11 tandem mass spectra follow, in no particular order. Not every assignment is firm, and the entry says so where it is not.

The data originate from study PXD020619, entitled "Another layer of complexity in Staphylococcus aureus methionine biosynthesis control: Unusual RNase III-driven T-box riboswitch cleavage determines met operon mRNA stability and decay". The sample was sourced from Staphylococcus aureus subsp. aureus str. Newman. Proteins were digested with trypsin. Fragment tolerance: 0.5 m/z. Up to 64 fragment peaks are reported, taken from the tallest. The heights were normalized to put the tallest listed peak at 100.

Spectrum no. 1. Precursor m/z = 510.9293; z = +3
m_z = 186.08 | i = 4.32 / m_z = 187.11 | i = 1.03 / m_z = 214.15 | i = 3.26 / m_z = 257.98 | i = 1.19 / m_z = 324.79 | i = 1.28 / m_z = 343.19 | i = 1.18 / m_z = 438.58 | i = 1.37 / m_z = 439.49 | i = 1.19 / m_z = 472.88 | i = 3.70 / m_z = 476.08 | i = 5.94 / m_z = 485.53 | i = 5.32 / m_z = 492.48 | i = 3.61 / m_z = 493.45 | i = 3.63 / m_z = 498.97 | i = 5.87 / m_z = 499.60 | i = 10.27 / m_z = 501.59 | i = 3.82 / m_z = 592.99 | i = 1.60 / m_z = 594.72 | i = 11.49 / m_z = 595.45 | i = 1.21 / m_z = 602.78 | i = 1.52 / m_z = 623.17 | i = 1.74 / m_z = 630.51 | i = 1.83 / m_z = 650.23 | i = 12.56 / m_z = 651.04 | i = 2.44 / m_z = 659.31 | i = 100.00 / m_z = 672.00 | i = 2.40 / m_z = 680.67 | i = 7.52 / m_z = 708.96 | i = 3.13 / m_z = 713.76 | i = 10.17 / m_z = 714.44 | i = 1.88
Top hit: NVEYFTEMPVR[+10.0083]K[+8.0142]
Confidence: fairly confident
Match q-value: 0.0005
Labelled peaks:
594.72  y9++
659.31  y10++
708.96  y11++
214.15  b2
650.23  y10-H2O++
186.08  a2

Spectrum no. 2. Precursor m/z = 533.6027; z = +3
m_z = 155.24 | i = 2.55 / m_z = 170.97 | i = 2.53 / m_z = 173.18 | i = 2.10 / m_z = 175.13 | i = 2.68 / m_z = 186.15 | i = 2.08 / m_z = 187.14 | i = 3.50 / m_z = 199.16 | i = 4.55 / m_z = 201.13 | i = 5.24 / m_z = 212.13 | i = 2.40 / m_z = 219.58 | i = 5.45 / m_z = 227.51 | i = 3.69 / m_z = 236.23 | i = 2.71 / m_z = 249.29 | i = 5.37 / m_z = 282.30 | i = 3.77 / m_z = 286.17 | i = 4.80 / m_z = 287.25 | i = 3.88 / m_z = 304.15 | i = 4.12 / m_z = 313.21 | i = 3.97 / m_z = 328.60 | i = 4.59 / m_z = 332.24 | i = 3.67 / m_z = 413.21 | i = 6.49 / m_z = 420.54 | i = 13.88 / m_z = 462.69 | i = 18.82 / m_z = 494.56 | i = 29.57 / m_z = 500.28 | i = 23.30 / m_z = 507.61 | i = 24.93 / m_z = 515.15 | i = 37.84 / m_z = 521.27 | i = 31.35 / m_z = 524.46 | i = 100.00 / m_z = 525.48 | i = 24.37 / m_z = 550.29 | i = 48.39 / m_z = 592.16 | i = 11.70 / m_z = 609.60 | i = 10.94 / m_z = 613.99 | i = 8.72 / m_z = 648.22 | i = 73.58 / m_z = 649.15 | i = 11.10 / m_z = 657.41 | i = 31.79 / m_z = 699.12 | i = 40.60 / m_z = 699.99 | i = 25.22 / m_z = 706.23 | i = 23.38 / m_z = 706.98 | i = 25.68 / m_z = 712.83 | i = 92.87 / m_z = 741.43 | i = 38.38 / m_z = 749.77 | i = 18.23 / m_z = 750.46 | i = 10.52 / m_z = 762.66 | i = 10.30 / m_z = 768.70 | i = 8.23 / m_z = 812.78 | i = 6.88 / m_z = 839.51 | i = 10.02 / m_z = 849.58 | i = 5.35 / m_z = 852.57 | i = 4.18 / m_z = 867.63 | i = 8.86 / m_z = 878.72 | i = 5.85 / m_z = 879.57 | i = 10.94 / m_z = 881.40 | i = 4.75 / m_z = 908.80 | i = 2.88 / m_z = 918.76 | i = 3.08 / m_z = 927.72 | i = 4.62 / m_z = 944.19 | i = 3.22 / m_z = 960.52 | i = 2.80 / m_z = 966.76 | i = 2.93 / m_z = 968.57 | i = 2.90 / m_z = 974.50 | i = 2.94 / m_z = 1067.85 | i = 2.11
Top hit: HGYEVDK[+8.0142]VYPVEGV
Confidence: leaning
Labelled peaks:
175.13  y2
304.15  y3
500.28  y5
507.61  y9++
550.29  b9++
648.22  b11++
712.83  b12++
741.43  b13++
286.17  y3-H2O

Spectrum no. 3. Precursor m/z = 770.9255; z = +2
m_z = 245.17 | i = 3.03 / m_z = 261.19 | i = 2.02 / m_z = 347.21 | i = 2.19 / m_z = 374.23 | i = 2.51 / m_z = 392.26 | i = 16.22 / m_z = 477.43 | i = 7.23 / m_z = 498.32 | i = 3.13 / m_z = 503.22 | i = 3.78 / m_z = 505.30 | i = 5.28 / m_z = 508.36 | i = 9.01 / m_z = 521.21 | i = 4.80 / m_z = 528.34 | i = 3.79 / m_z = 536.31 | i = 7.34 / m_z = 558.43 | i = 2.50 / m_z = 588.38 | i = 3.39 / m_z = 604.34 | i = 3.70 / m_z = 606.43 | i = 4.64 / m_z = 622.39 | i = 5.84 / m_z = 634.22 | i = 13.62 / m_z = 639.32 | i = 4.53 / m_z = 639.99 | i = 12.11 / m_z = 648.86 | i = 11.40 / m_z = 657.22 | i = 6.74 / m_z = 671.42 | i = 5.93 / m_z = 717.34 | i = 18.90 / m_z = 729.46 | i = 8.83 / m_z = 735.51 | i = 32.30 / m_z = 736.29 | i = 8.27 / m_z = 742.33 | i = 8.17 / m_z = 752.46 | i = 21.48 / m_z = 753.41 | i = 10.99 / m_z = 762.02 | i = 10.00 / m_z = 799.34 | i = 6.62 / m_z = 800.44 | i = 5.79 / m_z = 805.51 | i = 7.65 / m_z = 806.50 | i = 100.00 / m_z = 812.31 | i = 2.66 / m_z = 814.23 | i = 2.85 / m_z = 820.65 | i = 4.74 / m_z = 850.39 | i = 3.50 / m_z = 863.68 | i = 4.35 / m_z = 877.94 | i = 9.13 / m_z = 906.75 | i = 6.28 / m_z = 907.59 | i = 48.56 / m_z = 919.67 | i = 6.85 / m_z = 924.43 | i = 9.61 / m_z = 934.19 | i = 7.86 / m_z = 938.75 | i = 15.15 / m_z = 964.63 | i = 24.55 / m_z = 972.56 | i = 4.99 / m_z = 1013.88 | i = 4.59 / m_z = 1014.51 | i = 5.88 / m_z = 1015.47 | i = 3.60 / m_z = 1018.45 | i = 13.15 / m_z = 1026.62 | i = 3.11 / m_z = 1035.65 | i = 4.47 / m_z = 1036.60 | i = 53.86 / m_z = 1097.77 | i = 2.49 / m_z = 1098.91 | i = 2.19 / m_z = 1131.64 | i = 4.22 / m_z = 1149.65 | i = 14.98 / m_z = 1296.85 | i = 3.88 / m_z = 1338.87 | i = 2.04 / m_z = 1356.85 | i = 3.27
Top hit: MLFIETPSNPLLR[+10.0083]
Confidence: confident
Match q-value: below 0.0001
Labelled peaks:
508.36  y4
622.39  y5
806.50  y7
907.59  y8
1036.60  y9
1149.65  y10
1296.85  y11
648.86  y11++
245.17  b2
392.26  b3
505.30  b4
634.22  b5
735.51  b6
1356.85  b12
604.34  y5-H2O
1131.64  y10-H2O
639.99  y11-H2O++
374.23  b3-H2O
717.34  b6-H2O
1338.87  b12-H2O
477.43  a4
606.43  a5
762.02  p-H2O++

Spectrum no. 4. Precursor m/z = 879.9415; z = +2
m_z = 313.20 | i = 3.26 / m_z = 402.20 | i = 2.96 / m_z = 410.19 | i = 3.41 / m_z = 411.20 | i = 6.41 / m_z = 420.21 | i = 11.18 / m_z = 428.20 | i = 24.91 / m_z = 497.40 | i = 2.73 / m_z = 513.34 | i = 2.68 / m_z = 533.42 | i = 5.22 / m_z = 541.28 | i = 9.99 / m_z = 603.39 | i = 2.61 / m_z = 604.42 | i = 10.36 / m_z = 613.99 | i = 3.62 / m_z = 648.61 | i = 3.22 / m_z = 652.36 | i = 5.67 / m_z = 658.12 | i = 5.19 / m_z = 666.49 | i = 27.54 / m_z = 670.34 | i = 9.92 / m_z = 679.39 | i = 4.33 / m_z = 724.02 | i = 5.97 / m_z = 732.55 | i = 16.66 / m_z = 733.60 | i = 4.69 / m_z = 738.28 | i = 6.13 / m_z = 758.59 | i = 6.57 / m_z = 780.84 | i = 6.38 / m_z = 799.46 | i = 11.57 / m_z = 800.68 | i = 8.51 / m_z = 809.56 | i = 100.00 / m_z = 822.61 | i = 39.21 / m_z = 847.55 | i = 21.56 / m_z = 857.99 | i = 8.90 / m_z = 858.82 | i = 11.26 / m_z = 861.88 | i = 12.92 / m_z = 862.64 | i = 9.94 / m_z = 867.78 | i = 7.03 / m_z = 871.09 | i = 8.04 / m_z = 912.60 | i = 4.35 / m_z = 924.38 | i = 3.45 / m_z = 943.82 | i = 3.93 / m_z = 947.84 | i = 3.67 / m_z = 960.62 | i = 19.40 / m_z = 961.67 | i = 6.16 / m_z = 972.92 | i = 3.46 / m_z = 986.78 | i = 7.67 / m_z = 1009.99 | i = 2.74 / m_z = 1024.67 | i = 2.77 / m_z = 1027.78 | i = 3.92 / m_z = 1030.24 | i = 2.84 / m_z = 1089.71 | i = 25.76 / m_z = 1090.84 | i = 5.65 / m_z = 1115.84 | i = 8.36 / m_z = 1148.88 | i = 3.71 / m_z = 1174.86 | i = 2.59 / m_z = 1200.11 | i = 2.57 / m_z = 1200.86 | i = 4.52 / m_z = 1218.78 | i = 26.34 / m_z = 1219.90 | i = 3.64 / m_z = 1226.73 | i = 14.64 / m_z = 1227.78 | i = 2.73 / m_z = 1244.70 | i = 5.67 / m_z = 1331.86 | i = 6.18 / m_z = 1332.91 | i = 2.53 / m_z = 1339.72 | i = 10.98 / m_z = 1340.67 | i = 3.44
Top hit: [+26.0157]-DGNDLEEIDKAITTAK
Confidence: fairly confident
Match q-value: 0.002
Labelled peaks:
420.21  y4
533.42  y5
604.42  y6
732.55  y7
847.55  y8
960.62  y9
1089.71  y10
1218.78  y11
1331.86  y12
666.49  y12++
724.02  y13++
809.56  y15++
313.20  b3
428.20  b4
541.28  b5
670.34  b6
799.46  b7
912.60  b8
1226.73  b11
1339.72  b12
410.19  b4-H2O
411.20  b4-NH3
652.36  b6-H2O
513.34  a5
871.09  p-H2O++
733.60  y7 13C
961.67  y9 13C
1090.84  y10 13C
1219.90  y11 13C
1227.78  b11 13C
1332.91  y12 13C
1340.67  b12 13C

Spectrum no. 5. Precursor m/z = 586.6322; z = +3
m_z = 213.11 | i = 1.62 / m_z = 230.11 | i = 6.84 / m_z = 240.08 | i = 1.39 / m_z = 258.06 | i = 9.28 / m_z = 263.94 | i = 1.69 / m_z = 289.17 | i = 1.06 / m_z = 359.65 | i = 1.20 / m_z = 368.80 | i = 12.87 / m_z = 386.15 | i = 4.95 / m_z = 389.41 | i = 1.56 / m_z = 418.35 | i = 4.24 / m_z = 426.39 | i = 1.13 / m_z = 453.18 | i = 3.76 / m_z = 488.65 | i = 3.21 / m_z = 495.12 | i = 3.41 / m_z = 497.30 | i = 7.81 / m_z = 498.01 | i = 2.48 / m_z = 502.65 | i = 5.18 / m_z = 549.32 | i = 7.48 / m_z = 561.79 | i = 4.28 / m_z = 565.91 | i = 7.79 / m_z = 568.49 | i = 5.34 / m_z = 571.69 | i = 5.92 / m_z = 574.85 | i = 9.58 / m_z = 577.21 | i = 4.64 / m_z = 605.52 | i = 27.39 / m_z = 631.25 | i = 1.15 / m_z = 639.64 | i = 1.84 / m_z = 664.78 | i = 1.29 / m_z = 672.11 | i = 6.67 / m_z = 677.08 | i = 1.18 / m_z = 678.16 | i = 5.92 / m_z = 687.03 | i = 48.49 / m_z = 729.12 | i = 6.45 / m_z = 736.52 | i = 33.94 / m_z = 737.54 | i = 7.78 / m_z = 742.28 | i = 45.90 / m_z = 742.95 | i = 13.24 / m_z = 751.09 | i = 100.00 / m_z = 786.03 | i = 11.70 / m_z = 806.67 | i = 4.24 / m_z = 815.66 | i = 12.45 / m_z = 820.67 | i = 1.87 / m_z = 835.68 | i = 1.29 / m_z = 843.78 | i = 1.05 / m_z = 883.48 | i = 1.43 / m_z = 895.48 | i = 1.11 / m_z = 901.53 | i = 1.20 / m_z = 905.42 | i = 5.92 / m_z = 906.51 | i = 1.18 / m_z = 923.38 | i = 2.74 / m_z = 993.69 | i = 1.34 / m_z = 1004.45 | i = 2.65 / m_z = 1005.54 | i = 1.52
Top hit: [+57.0215]-AEQYSEGTVPLHTLR
Confidence: tentative
Alternatives: AE[+57.0215]QYSEGTVPLHTLR (doubtful)
Labelled peaks under the best match:
736.52  y6
368.80  y6++
418.35  y7++
497.30  y9++
561.79  y10++
605.52  y11++
687.03  y12++
751.09  y13++
815.66  y14++
258.06  b2
386.15  b3
549.32  b4
923.38  b8
905.42  b8-H2O
453.18  b8-H2O++
1004.45  b9-H2O
230.11  a2
737.54  y6 13C
906.51  b8-H2O 13C
1005.54  b9-H2O 13C

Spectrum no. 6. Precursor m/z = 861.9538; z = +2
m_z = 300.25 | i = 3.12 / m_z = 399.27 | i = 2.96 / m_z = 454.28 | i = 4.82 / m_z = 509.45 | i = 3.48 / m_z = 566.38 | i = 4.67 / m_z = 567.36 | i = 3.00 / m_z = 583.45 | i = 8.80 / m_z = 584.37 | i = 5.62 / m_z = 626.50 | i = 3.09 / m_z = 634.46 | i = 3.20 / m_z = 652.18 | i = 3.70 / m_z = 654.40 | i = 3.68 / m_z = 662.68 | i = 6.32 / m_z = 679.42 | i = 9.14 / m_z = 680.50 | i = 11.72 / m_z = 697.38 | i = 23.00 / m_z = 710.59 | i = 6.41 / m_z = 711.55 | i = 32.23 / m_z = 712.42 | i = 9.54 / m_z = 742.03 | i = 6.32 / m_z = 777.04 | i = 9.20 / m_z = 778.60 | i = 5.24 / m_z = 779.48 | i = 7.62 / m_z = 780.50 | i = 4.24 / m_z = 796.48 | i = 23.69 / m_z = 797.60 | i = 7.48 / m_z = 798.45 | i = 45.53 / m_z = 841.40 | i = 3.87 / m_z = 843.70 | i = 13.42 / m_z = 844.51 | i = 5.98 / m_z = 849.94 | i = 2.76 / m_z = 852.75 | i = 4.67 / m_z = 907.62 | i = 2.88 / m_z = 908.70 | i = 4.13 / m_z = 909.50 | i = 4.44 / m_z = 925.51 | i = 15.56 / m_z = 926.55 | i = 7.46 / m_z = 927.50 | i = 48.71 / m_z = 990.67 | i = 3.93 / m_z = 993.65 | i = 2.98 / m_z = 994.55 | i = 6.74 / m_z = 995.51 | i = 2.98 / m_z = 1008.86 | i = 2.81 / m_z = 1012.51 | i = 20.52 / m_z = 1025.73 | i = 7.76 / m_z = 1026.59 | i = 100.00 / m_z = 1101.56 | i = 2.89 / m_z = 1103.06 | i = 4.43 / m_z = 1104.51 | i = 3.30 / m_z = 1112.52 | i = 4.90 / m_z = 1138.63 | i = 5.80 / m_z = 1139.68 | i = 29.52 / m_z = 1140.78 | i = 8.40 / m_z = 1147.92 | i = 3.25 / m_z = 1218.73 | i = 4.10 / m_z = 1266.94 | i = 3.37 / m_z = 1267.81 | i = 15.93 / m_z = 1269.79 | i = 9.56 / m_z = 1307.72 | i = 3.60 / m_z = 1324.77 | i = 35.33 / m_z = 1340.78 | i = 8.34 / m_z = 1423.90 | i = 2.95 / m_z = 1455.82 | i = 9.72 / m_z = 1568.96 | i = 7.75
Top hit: GLEVGQIVESGAEADIK[+8.0142]
Confidence: confident
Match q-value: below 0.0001
Labelled peaks:
454.28  y4
583.45  y5
654.40  y6
711.55  y7
798.45  y8
927.50  y9
1026.59  y10
1139.68  y11
1267.81  y12
634.46  y12++
1324.77  y13
1423.90  y14
777.04  y15++
300.25  b3
399.27  b4
697.38  b7
796.48  b8
925.51  b9
1012.51  b10
1269.79  b13
1340.78  b14
1455.82  b15
1568.96  b16
909.50  y9-H2O
1307.72  y13-NH3
679.42  b7-H2O
680.50  b7-NH3
778.60  b8-H2O
779.48  b8-NH3
907.62  b9-H2O
908.70  b9-NH3
994.55  b10-H2O
712.42  y7 13C
797.60  b8 13C
926.55  b9 13C

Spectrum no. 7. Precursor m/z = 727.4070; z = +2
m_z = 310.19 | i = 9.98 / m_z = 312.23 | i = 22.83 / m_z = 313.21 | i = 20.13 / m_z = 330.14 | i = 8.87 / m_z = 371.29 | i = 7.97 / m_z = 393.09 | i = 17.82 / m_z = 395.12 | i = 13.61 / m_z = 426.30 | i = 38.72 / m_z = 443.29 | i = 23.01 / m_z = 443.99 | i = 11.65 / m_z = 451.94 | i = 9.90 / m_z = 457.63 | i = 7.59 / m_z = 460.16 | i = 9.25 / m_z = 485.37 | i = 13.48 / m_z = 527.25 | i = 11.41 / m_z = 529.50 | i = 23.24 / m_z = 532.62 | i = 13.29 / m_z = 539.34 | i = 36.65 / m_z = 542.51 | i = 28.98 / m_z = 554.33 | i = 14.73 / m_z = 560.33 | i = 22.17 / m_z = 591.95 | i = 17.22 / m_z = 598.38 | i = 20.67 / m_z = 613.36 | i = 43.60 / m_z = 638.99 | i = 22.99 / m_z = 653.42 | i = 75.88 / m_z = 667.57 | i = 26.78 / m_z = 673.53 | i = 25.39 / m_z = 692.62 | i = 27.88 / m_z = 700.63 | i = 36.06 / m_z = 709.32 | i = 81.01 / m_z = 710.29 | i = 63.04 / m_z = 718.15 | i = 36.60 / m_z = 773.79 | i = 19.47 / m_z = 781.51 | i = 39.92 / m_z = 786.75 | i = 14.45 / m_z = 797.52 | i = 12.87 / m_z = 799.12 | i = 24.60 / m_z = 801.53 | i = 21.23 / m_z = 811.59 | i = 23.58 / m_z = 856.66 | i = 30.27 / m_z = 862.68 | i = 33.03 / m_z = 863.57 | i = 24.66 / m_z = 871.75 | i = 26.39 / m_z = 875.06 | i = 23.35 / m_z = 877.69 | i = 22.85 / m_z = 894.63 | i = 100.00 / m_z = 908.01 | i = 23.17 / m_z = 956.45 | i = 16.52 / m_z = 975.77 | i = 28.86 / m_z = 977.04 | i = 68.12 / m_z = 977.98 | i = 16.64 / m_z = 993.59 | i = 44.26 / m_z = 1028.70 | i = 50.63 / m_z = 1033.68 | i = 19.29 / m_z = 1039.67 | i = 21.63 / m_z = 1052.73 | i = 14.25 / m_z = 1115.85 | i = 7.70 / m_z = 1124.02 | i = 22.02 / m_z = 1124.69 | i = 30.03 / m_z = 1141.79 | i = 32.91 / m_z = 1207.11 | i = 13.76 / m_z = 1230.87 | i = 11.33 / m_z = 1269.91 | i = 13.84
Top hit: DITMVIQNLIQR[+10.0083]
Confidence: confident
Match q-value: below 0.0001
Labelled peaks:
313.21  y2
426.30  y3
539.34  y4
653.42  y5
781.51  y6
894.63  y7
993.59  y8
1124.69  y9
613.36  y10++
330.14  b3
560.33  b5
673.53  b6
801.53  b7
1028.70  b9
1141.79  b10
312.23  b3-H2O
443.29  b4-H2O
718.15  p-H2O++

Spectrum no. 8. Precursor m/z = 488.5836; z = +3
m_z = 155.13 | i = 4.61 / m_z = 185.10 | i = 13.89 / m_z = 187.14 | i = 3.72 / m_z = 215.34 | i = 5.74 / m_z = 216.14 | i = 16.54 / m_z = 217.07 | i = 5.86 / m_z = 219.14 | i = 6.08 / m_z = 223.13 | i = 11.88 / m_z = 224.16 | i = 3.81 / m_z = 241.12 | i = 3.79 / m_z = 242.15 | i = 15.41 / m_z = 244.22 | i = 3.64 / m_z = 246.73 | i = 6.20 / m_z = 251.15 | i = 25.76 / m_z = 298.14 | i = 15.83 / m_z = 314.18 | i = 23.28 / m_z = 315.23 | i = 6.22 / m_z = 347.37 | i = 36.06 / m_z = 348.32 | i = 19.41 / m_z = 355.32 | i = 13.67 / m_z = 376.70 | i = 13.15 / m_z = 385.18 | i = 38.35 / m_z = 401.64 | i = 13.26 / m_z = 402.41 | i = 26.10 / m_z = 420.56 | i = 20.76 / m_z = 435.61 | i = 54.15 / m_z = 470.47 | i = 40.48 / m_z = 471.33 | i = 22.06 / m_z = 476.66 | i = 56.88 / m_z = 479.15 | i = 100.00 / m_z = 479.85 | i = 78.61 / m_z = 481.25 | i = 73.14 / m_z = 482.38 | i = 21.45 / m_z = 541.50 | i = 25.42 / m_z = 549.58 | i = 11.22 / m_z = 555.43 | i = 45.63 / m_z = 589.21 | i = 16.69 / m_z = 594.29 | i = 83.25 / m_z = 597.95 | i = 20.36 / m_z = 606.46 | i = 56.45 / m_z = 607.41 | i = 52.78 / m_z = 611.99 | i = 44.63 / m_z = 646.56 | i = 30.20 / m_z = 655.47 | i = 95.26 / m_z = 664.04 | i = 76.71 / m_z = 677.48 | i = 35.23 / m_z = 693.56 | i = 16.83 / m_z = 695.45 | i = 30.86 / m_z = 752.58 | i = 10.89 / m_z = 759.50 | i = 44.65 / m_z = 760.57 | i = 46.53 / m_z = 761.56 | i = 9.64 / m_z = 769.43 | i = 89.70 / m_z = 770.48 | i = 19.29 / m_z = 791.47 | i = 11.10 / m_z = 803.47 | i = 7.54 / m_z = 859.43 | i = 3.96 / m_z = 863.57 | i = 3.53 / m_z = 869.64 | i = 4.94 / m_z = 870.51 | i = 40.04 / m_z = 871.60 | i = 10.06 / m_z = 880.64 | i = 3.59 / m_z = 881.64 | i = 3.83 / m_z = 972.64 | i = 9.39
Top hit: HLDDITYNHLSK[+8.0142]
Confidence: confident
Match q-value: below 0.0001
Labelled peaks:
155.13  y1
242.15  y2
355.32  y3
246.73  y4++
606.46  y5
769.43  y6
385.18  y6++
870.51  y7
435.61  y7++
664.04  y11++
251.15  b2
481.25  b4
241.12  b4++
594.29  b5
298.14  b5++
695.45  b6
555.43  b9++
611.99  b10++
655.47  b11++
223.13  a2
376.70  y6-NH3++ or y6-H2O++
482.38  b4 13C
770.48  y6 13C
871.60  y7 13C

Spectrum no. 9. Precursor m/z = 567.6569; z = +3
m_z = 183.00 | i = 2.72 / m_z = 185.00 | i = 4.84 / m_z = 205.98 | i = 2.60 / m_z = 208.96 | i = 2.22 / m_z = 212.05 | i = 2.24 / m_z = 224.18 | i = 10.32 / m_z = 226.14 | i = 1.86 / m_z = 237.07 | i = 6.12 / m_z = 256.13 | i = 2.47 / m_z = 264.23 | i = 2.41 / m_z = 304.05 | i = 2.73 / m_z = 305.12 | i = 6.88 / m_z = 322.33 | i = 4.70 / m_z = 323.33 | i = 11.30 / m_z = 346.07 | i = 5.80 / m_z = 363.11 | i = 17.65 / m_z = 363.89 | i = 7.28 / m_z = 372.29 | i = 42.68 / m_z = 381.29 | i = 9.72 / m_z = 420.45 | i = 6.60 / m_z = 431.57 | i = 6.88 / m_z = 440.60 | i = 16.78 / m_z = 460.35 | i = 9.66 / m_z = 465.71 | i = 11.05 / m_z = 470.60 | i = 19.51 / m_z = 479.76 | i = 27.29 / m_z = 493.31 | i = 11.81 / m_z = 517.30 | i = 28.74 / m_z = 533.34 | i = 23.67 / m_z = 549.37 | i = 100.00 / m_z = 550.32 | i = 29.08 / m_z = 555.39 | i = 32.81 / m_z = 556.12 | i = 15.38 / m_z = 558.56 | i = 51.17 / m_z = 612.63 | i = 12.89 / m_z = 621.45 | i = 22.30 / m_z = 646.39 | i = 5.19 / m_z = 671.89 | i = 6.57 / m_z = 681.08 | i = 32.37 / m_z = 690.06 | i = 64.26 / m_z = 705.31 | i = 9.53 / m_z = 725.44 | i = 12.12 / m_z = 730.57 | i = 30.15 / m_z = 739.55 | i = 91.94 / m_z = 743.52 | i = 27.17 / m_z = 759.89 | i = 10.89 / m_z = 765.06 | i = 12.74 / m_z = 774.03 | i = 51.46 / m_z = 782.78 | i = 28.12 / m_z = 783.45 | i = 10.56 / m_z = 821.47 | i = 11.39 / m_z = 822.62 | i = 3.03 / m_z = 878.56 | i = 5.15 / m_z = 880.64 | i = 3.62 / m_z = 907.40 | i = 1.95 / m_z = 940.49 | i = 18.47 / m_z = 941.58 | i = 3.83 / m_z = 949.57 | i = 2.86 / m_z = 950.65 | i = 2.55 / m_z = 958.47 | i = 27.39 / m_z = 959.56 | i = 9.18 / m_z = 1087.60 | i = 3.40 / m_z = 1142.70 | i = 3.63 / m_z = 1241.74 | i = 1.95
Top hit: SK[+8.0142]VHVFDHPLIQHK[+8.0142]
Confidence: confident
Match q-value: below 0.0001
Labelled peaks:
420.45  y3
533.34  y4
646.39  y5
743.52  y6
372.29  y6++
880.64  y7
440.60  y7++
1142.70  y9
1241.74  y10
621.45  y10++
690.06  y11++
739.55  y12++
493.31  y12+++
224.18  b2
323.33  b3
460.35  b4
821.47  b7
958.47  b8
479.76  b8++
705.31  b12++
774.03  b13++
725.44  y6-H2O
681.08  y11-H2O++
730.57  y12-H2O++
305.12  b3-H2O
940.49  b8-H2O
765.06  b13-H2O++
822.62  b7 13C
941.58  b8-H2O 13C
959.56  b8 13C

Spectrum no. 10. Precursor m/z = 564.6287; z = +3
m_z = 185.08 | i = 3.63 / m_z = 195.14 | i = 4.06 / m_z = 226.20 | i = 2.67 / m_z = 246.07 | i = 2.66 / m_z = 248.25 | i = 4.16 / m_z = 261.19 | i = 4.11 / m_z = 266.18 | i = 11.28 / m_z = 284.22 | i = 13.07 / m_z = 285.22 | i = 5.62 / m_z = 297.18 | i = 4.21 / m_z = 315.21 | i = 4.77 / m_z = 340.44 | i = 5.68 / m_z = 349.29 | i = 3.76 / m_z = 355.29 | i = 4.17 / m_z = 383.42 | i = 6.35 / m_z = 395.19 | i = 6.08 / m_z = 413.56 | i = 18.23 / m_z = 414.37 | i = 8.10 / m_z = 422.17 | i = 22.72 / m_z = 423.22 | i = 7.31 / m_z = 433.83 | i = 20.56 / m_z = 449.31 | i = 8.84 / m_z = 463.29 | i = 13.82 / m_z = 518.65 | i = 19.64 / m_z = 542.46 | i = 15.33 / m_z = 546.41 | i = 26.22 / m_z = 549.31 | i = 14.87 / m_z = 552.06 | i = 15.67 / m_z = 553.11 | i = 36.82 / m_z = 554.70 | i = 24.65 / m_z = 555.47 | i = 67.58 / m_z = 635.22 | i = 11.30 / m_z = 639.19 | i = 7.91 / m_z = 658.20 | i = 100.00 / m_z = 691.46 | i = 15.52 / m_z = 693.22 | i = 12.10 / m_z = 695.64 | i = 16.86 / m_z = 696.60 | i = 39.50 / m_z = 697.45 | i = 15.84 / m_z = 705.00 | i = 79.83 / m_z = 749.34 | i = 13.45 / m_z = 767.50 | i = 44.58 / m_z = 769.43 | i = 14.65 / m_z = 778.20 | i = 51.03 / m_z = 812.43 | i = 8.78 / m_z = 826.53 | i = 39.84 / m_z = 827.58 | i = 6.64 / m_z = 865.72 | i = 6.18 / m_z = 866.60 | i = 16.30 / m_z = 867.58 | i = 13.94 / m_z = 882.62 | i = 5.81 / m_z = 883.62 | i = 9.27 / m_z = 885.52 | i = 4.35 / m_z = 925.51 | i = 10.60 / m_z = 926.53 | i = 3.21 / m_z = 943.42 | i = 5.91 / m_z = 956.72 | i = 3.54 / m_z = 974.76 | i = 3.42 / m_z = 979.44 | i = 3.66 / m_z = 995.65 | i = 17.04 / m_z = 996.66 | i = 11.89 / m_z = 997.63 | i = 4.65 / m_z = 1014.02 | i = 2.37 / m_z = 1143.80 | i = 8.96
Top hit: HGINFQEVAFK[+8.0142]EEK[+8.0142]
Confidence: confident
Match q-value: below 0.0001
Labelled peaks:
284.22  y2
549.31  y4
696.60  y5
767.50  y6
866.60  y7
433.83  y7++
995.65  y8
693.22  y11++
778.20  y13++
195.14  b2
422.17  b4
826.53  b7
925.51  b8
463.29  b8++
1143.80  b10
705.00  b12++
266.18  y2-H2O
413.56  b7++ or y3
749.34  y12++ or y6-H2O
423.22  b4 13C
827.58  b7 13C
926.53  b8 13C

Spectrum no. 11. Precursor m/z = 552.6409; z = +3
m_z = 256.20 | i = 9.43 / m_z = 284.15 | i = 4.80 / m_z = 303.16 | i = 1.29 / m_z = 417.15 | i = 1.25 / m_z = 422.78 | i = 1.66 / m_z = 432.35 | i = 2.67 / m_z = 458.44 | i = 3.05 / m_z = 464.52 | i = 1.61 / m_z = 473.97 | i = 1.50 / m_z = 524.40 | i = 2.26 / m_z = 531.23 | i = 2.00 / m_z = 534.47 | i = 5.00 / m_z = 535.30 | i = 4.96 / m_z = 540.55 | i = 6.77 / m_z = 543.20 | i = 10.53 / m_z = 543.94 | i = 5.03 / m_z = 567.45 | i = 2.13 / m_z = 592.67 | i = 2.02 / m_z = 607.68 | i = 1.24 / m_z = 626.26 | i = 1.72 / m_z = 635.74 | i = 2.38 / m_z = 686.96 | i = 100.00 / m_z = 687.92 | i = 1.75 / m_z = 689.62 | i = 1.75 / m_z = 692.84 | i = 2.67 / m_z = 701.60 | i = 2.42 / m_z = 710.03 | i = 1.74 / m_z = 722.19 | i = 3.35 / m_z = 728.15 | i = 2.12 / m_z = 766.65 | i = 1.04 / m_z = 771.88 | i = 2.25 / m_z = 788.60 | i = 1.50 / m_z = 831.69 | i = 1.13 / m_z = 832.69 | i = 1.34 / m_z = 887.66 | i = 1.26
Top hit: LVAGGEEGGAR[+10.0083]R[+10.0083]AAGVR[+10.0083]
Confidence: doubtful
Labelled peaks:
771.88  y16++
256.20  a3
686.96  y14++ or b15++